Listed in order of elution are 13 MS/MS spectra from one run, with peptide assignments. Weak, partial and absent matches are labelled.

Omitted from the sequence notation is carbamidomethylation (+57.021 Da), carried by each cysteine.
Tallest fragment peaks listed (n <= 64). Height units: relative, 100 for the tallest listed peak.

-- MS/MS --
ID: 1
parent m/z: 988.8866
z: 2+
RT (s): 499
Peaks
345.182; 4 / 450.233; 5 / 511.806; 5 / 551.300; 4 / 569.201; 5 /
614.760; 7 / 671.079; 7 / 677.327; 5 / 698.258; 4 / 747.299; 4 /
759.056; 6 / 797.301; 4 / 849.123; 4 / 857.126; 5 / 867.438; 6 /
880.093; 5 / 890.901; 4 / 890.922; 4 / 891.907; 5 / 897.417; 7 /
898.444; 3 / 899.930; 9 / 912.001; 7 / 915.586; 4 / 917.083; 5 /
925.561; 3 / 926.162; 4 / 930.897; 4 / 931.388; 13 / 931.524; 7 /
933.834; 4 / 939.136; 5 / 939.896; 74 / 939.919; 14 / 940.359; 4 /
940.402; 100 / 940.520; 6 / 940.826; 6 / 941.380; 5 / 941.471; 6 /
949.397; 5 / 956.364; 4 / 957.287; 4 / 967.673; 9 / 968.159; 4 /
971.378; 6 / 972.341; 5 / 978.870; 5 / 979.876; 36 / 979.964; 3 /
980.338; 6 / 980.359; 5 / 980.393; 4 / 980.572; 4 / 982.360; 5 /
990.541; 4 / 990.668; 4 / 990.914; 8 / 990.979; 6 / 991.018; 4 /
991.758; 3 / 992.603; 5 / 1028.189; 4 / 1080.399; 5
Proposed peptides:
- S(ph)RTGSESS(ph)QTGTSTTSSR - very low, 10%
- S(ph)RTGSES(ph)SQTGTSTTSSR - very low, 10%
- SRTGS(ph)ESS(ph)QTGTSTTSSR - very low, 10%
- SRTGS(ph)ES(ph)SQTGTSTTSSR - very low, 10%
- something else - low, 60%
The peaks do not settle the modification site.
Labelled peaks, assuming the first: {"450.23": "y4", "569.20": "b5", "698.26": "b6", "897.42": "y9", "939.90": "precursor-H3PO4^2", "940.40": "precursor-H3PO4^2+i", "979.88": "precursor-H2O^2", "980.36": "precursor-NH3^2", "982.36": "b9-H3PO4"}

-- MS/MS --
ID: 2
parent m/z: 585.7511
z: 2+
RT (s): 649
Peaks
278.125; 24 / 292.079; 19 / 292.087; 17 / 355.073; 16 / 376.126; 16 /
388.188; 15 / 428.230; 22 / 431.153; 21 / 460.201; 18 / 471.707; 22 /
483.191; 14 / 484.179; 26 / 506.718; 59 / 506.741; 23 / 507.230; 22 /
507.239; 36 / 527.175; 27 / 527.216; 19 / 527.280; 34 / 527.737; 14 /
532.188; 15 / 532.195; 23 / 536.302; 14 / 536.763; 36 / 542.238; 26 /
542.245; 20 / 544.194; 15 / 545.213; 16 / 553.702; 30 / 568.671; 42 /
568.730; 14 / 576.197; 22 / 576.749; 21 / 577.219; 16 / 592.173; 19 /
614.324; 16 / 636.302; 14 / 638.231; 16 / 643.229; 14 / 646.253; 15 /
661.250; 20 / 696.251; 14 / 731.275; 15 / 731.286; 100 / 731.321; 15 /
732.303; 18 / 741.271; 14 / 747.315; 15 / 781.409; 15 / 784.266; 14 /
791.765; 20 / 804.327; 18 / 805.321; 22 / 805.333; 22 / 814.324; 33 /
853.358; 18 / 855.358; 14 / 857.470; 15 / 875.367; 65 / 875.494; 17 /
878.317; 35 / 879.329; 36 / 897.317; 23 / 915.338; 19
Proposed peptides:
- SAHAGTY(ph)EVR - high, 99%
Labelled peaks: {"278.13": "b3-H2O", "506.72": "y8^2", "507.23": "b6-H2O", "536.76": "precursor-H3PO4^2", "542.24": "y9^2", "576.75": "precursor-H2O^2", "646.25": "y4", "747.32": "y5", "804.33": "y6", "875.37": "y7", "897.32": "b8"}

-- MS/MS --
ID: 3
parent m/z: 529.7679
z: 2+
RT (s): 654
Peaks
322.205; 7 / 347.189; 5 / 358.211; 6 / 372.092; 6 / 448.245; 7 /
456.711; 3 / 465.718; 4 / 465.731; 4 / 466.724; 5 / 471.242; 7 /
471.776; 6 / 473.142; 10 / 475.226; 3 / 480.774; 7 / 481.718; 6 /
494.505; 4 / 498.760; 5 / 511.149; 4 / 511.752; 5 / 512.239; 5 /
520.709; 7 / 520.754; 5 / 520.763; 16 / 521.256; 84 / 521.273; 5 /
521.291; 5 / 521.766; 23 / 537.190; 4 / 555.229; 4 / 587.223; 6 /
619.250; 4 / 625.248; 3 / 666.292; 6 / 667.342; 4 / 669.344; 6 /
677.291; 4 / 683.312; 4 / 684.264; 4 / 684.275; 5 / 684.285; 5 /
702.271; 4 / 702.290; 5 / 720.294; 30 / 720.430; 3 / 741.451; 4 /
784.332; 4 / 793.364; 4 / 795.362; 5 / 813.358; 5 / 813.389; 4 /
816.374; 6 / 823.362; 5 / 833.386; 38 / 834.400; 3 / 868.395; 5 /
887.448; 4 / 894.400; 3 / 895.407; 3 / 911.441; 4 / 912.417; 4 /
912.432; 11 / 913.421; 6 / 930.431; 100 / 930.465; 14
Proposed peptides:
- KPLTY(ph)QTK - high, 99%
Labelled peaks: {"358.21": "y3-H2O", "372.09": "int Y(ph)Q", "456.71": "b7^2", "465.72": "y7^2", "473.14": "int TY(ph)Q", "480.77": "precursor-H3PO4^2", "520.76": "precursor-H2O^2", "521.26": "precursor-NH3^2", "619.25": "y4", "666.29": "b5-NH3", "683.31": "b5", "702.29": "y5-H2O", "720.29": "y5", "793.36": "b6-H2O", "833.39": "y6", "894.40": "b7-H2O", "895.41": "b7-H2O+i", "912.42": "b7", "930.43": "y7"}

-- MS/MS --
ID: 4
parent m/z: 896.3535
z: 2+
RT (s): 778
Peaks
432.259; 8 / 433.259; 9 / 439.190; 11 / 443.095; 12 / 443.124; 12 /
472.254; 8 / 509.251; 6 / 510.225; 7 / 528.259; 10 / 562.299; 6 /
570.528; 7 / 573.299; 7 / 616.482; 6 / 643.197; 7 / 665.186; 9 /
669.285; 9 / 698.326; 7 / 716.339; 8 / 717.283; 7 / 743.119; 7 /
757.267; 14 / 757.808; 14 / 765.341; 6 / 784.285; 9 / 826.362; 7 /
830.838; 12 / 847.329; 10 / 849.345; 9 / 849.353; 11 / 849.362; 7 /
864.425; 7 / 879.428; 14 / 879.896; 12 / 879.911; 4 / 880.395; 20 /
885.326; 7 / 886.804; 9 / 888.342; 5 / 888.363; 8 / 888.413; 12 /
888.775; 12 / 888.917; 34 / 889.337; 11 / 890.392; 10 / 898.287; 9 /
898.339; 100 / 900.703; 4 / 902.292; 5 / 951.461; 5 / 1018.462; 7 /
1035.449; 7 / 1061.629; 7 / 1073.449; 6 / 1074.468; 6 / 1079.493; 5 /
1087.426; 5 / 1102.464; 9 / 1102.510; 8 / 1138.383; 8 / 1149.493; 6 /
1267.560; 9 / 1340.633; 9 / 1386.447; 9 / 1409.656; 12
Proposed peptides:
- DY(ph)NGLNQCSSTTHSK - fairly high, 90%
Labelled peaks: {"472.25": "y4", "573.30": "y5", "757.27": "b6", "885.33": "b7", "1035.45": "y9", "1149.49": "y10"}

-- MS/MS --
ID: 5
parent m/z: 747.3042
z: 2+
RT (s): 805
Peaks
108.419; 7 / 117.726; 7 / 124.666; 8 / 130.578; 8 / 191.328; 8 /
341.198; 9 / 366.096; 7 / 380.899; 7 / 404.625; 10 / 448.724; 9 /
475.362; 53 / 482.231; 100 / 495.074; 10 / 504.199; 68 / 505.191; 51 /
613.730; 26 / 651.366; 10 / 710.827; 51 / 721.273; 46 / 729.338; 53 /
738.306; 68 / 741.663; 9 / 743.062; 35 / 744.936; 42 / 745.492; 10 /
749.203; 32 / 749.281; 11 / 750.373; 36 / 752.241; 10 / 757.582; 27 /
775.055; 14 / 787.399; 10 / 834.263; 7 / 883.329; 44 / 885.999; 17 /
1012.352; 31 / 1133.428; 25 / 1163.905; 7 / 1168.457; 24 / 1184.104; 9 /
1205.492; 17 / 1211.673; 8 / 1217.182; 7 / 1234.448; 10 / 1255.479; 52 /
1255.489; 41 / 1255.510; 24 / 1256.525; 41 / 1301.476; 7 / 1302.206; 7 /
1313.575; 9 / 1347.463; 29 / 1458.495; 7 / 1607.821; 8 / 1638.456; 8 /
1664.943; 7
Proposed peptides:
- THSGVEYSEY(ph)NK - medium, 80%
- THSGVEY(ph)SEYNK - very low, 10%
The peaks do not settle the modification site.
Labelled peaks, assuming the first: {"482.23": "b5", "738.31": "precursor-H2O^2", "883.33": "y6", "1012.35": "y7", "1168.46": "y9", "1255.49": "y10", "1347.46": "b11"}

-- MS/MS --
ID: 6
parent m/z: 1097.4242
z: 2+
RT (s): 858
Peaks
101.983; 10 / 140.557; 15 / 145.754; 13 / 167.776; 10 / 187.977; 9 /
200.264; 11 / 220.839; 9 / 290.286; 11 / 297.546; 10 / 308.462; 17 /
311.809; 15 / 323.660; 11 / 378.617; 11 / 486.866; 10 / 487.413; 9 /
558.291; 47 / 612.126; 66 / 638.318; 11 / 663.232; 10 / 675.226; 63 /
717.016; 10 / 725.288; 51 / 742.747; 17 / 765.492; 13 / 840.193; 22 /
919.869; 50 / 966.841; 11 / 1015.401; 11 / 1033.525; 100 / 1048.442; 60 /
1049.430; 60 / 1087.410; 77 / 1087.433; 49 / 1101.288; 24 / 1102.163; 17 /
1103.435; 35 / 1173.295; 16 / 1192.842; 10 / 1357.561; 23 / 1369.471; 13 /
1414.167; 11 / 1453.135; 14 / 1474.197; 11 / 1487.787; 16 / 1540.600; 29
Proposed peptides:
- (pyro)-QEDTENHPKT(ph)PES(ph)APENK - low, 60%
- something else - low, 40%
Labelled peaks: {"558.29": "y5", "725.29": "y6", "919.87": "y15^2", "1048.44": "precursor-H3PO4^2", "1357.56": "y11"}

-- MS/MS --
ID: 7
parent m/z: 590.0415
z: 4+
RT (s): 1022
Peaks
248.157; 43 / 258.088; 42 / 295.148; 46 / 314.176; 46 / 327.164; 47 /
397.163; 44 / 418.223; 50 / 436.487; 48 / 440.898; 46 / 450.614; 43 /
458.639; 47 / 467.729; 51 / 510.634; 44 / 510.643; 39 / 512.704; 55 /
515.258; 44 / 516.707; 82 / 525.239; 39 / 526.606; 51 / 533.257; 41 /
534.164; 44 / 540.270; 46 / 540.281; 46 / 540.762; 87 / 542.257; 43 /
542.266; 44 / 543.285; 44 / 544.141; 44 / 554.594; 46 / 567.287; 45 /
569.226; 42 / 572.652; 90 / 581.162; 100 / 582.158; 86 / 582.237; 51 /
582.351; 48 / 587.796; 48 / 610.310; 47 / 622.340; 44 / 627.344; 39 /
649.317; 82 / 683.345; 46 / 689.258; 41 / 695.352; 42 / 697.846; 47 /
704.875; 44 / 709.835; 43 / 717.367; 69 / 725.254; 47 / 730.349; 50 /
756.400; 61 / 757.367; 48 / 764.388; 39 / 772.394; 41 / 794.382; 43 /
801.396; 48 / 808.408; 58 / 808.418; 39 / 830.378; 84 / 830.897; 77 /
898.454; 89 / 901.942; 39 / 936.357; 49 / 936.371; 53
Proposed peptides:
- TKPTQAAGPSS(ph)PQKPPTPEETK - low, 60%
- TKPTQAAGPS(ph)SPQKPPTPEETK - very low, 25%
The peaks do not settle the modification site.
Labelled peaks, assuming the first: {"248.16": "y2", "314.18": "b6^2", "418.22": "b9-NH3^2", "610.31": "b6-NH3", "627.34": "b6", "709.84": "y12^2", "730.35": "b14^2", "801.40": "y7", "830.38": "y15^2", "898.45": "y8"}

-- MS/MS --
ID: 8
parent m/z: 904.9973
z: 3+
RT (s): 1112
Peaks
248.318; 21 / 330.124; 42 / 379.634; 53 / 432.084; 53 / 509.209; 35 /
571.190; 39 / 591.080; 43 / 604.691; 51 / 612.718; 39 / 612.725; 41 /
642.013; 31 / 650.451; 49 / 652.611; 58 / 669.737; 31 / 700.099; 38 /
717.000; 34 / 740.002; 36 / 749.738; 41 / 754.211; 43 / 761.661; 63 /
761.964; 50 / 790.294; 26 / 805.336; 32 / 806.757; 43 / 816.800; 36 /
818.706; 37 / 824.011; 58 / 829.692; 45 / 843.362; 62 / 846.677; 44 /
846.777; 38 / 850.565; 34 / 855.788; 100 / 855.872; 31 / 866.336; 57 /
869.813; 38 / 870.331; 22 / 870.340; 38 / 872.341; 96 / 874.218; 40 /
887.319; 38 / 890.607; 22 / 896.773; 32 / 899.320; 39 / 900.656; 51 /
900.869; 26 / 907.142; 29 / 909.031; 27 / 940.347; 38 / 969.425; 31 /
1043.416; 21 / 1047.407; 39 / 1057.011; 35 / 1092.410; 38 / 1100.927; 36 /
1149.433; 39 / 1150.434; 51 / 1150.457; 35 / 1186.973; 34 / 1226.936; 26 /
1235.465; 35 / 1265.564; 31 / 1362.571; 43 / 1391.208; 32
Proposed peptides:
- DEATDGGGDNKEGEDSS(ph)VIHY(ph)DDK - very low, 30%
- DEATDGGGDNKEGEDS(ph)SVIHY(ph)DDK - very low, 25%
- something else - low, 45%
The peaks do not settle the modification site.
Labelled peaks, assuming the first: {"571.19": "b6-H2O", "669.74": "y10^2", "870.34": "y6", "872.34": "precursor-H3PO4^3", "899.32": "precursor-NH3^3", "969.43": "y7", "1047.41": "b20^2", "1150.46": "y21-H3PO4^2"}

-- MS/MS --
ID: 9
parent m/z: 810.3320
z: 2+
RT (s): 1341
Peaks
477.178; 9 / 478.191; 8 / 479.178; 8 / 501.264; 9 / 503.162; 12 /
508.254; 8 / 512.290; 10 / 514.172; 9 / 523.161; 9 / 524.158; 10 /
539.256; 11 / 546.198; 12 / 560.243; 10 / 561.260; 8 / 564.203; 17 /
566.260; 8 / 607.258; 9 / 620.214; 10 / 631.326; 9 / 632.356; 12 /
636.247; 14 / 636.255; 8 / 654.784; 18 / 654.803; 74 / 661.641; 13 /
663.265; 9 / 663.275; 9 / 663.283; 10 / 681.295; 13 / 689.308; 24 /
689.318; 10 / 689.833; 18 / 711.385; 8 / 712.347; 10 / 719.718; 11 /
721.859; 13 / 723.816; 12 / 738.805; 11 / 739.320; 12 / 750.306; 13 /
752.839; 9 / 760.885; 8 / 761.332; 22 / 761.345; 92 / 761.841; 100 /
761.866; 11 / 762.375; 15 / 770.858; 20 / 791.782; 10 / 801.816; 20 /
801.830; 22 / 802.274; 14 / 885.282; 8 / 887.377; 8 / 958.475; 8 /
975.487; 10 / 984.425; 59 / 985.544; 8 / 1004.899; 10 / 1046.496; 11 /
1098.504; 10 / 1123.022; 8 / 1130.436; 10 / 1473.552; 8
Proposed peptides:
- SGS(ph)PNLPHSVSSY(ph)K - high, 98%
Labelled peaks: {"477.18": "y3", "508.25": "int PHSVS", "523.16": "b5", "546.20": "y4-H2O", "564.20": "y4", "607.26": "b12-NH3^2", "636.25": "b6", "654.80": "y11^2", "663.28": "y5", "689.32": "y12-H3PO4^2", "750.31": "y6", "761.35": "precursor-H3PO4^2", "761.84": "precursor-H3PO4^2+i", "801.82": "precursor-NH3^2", "887.38": "y7", "958.48": "b10-H3PO4", "984.43": "y8", "1473.55": "b13"}

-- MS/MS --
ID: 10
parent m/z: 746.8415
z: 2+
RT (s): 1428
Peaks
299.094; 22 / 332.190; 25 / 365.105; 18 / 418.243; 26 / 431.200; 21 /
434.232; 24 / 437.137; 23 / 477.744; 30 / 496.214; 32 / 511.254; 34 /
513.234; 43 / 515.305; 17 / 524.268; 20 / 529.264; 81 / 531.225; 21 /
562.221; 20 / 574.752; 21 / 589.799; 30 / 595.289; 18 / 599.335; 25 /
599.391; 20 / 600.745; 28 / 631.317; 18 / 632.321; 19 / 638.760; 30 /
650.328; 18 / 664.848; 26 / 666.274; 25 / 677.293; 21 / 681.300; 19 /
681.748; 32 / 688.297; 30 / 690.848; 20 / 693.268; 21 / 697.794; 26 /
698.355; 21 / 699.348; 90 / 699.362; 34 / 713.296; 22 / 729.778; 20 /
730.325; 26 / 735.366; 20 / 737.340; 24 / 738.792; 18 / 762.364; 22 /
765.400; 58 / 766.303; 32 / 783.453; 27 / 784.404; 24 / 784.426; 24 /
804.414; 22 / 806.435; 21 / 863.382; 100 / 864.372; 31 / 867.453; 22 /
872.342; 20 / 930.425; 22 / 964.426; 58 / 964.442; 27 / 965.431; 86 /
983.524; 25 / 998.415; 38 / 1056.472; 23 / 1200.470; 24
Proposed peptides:
- NDSLVTPS(ph)PQQAR - fairly high, 90%
Labelled peaks: {"299.09": "b3-H2O", "511.25": "b5-H2O", "529.26": "b5", "599.34": "y5", "632.32": "y11^2", "681.30": "y12-NH3^2", "765.40": "y7-H3PO4", "863.38": "y7", "964.43": "y8"}

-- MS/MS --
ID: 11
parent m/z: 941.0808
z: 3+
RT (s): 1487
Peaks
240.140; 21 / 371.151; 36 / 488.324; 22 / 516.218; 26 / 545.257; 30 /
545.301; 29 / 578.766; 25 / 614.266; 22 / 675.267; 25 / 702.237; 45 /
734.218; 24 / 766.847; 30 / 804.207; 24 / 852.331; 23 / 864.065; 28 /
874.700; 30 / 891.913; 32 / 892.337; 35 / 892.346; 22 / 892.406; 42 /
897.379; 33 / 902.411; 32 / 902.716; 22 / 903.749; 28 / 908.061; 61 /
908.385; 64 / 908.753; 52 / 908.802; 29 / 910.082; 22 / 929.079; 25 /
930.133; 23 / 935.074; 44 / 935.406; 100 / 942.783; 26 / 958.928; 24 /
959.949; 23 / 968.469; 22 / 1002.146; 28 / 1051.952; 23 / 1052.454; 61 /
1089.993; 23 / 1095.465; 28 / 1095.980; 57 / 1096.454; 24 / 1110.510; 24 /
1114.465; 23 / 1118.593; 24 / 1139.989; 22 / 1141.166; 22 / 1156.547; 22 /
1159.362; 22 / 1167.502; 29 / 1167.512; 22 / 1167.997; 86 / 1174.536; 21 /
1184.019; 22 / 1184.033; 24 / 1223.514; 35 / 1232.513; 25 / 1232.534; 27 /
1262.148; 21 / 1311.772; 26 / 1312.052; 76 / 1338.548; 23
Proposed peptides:
- VTGTEGSSSTLVDY(ph)TSTSSTGGS(ph)PVRK - very low, 20%
- VTGTEGSSSTLVDYTS(ph)TSSTGGS(ph)PVRK - very low, 10%
- something else - medium, 70%
The peaks do not settle the modification site.
Labelled peaks, assuming the first: {"545.26": "b6", "578.77": "y11^2", "908.06": "y26^3", "935.07": "precursor-H2O^3", "935.41": "precursor-NH3^3", "968.47": "y9", "1051.95": "y19^2", "1089.99": "y21-H3PO4^2", "1095.47": "y20^2", "1156.55": "y11", "1167.50": "y22^2", "1223.51": "y23-NH3^2"}

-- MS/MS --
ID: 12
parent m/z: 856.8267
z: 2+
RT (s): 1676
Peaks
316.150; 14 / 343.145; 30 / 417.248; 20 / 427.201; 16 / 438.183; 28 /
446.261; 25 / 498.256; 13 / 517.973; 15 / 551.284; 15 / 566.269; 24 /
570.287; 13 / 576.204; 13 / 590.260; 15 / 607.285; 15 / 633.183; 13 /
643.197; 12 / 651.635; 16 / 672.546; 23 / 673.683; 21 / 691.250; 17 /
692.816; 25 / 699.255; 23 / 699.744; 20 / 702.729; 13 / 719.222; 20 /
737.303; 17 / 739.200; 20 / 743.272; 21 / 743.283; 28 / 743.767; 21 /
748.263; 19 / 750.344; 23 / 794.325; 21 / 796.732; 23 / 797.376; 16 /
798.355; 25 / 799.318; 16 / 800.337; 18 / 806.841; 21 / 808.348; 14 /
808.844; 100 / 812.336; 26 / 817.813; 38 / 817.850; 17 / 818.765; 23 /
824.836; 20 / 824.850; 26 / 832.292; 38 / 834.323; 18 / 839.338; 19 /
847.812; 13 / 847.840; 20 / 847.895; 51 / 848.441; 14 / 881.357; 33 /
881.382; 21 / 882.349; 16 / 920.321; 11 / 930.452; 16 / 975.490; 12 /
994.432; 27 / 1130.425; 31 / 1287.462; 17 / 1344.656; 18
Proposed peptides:
- DLSY(ph)CLSGM(ox)YDHR - fairly high, 95%
Labelled peaks: {"316.15": "b3", "427.20": "y3", "590.26": "y4", "699.26": "y10^2", "737.30": "y5", "794.33": "y6", "799.32": "y12^2", "832.29": "b6", "847.81": "precursor-H2O^2", "881.36": "y7", "994.43": "y8"}

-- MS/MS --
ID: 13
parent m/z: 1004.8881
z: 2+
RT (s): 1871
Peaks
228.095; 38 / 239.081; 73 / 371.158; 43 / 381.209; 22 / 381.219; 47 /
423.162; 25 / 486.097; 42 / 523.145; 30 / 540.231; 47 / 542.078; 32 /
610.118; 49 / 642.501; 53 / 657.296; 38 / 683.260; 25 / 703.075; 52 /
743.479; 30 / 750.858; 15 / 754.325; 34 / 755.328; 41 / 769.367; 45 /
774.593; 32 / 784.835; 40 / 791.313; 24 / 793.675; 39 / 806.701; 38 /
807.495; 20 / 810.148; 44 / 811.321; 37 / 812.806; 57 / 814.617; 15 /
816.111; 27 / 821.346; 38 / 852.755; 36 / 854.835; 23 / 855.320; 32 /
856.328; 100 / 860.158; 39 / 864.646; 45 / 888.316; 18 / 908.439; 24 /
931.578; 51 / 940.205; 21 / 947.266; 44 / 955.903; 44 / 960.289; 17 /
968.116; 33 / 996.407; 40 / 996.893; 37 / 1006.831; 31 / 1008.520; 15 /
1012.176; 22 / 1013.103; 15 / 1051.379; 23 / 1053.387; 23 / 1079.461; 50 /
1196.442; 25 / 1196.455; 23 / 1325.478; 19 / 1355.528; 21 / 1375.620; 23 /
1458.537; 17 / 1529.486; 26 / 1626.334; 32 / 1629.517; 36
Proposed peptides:
- WNSPAEEGSS(ph)DCEVFSK - very low, 35%
- WNSPAEEGS(ph)SDCEVFSK - very low, 35%
- WNS(ph)PAEEGSSDCEVFSK - very low, 15%
- something else - very low, 15%
The peaks do not settle the modification site.
Labelled peaks, assuming the first: {"381.21": "y3", "769.37": "y6", "811.32": "y14^2", "854.84": "y15^2", "955.90": "precursor-H3PO4^2", "1051.38": "y8", "1355.53": "y12-H3PO4", "1529.49": "b13"}

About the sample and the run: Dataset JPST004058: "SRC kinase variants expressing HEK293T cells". Source species: Homo sapiens. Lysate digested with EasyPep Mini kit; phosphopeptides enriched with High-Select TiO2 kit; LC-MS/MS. The sample: strain: HEK293T; material: cell lysate; extract: TiO2 phosphopeptide enrichment. Protease used: trypsin.